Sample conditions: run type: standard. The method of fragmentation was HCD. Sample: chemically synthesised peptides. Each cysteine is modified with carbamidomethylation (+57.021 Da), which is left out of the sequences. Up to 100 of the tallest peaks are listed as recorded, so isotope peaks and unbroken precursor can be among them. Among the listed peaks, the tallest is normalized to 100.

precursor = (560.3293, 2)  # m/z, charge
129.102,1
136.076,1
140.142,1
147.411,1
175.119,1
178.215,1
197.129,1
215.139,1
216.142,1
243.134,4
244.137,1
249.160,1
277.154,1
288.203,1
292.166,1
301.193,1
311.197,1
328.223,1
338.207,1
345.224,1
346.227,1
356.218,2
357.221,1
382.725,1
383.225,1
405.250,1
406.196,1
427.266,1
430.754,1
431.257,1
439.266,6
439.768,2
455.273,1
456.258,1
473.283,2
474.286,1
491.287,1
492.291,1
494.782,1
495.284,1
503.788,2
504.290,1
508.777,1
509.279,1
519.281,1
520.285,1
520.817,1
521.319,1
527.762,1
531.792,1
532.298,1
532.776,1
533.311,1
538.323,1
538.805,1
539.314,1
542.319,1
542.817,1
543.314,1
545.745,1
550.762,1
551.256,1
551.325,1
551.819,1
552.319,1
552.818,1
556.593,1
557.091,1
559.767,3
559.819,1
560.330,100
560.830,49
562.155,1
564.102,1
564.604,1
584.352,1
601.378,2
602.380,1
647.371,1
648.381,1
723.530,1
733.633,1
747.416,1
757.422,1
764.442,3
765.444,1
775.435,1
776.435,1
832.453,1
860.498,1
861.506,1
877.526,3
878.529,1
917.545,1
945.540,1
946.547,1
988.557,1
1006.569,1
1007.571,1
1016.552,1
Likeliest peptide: LELYKQGLR (confident)
Chemical formula: C51H86N14O14 | Intensity explained: 97% | Observed mass: 1118.644 Da
Ions assigned:
y1: 175.12
y2: 288.20
y3: 345.22
y4: 473.28
y5: 601.38
y5(2+): 301.19
y6: 764.44
y6(2+): 382.73
y7: 877.53
y7(2+): 439.27
y8: 1006.57
y8(2+): 503.79
b2: 243.13
b3: 356.22
b4: 519.28
b5: 647.37
b6: 775.44
b7: 832.45
b8: 945.54
y4-H2O: 455.27
y4-NH3: 456.26
y5-NH3: 584.35
y6-NH3: 747.42
y7-NH3: 860.50
y7-NH3(2+): 430.75
y8-H2O: 988.56
y8-H2O(2+): 494.78
b3-H2O: 338.21
b6-H2O: 757.42
a2: 215.14
a3: 328.22
a4: 491.29
a8: 917.55
prec-H2O(2+): 551.33
prec-NH3(2+): 551.82
prec(2+): 560.33
int(LY-CO): 249.16
int(LY): 277.15
int(YK): 292.17
int(LYK): 405.25
int(ELY): 406.20
int(KQGL): 427.27
int(LYKQ): 533.31
imm(Y): 136.08
a2 M+1: 216.14
b2 M+1: 244.14
y3 M+1: 346.23
b3 M+1: 357.22
y6(2+) M+1: 383.23
y7-NH3(2+) M+1: 431.26
y7(2+) M+1: 439.77
y4 M+1: 474.29
a4 M+1: 492.29
y8-H2O(2+) M+1: 495.28
y8(2+) M+1: 504.29
b4 M+1: 520.29
prec-NH3(2+) M+1: 552.32
prec-NH3(2+) M+2: 552.82
prec(2+) M+1: 560.83
y5 M+1: 602.38
y6 M+1: 765.44
b6 M+1: 776.44
y7-NH3 M+1: 861.51
y7 M+1: 878.53
b8 M+1: 946.55
y8 M+1: 1007.57